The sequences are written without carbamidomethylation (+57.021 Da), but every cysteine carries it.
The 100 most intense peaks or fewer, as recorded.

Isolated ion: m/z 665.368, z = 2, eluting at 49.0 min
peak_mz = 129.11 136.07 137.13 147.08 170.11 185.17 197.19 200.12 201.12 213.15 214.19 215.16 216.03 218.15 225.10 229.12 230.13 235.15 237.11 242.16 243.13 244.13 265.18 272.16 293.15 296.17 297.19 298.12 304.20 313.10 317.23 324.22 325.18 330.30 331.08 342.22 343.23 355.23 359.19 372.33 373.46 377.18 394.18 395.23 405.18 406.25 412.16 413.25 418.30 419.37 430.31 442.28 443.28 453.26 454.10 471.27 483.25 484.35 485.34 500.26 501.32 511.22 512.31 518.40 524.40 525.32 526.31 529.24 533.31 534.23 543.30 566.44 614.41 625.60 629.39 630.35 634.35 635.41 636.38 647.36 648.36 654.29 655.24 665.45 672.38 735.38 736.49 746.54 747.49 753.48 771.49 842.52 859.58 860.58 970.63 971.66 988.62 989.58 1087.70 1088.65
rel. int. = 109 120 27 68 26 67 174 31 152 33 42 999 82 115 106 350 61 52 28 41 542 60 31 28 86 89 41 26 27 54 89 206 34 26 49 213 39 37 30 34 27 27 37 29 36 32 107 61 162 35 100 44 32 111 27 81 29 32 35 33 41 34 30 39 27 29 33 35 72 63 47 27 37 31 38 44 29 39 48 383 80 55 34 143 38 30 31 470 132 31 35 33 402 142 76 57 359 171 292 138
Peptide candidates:
  EIVELVNDTVAK [99%]
Bonds covered: 10 of 11
From protein: Prokaryotic-type class I peptide chain release factors domain-containing protein (Tb10.70.7440, Q38CG3)
Location: 594-605
Taxon: Trypanosoma brucei
Order taken from the database: E1-I2
Annotated peaks:
| m/z | ion |
|---|---|
| 129.11 | y1-18 |
| 147.08 | y1 |
| 200.12 | y2-18 |
| 201.12 | y2-17 |
| 215.16 | a2 |
| 218.15 | y2 |
| 225.10 | b2-18 |
| 243.13 | b2 |
| 317.23 | y3 |
| 324.22 | b3-18 |
| 342.22 | b3 |
| 418.30 | y4 |
| 419.37 | y4+i |
| 430.31 | y8(2+) |
| 453.26 | b4-18 |
| 454.10 | b4-18+i |
| 471.27 | b4 |
| 533.31 | y5 |
| 566.44 | b5-18 |
| 629.39 | y6-18 |
| 630.35 | y6-17 |
| 647.36 | y6 |
| 648.36 | y6+i |
| 746.54 | y7 |
| 747.49 | y7+i |
| 842.52 | y8-17 |
| 859.58 | y8 |
| 860.58 | y8+i |
| 970.63 | y9-18 |
| 971.66 | y9-18+i |
| 988.62 | y9 |
| 989.58 | y9+i |
| 1087.70 | y10 |
| 1088.65 | y10+i |

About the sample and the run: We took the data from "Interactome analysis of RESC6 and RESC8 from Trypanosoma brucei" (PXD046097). The sample analysed here came from Trypanosoma brucei. Conditions of this sample: strain: procyclic form 29-13; material: mitochondrial extract; extract: streptavidin pulldown of biotinylated proteins; genotype: RESC8-TurboID, RESC14 RNAi. Protease for the digest: trypsin. MS2 spectra: HCD, acquired on Orbitrap Fusion Lumos. Fragment tolerance: 0.5 m/z.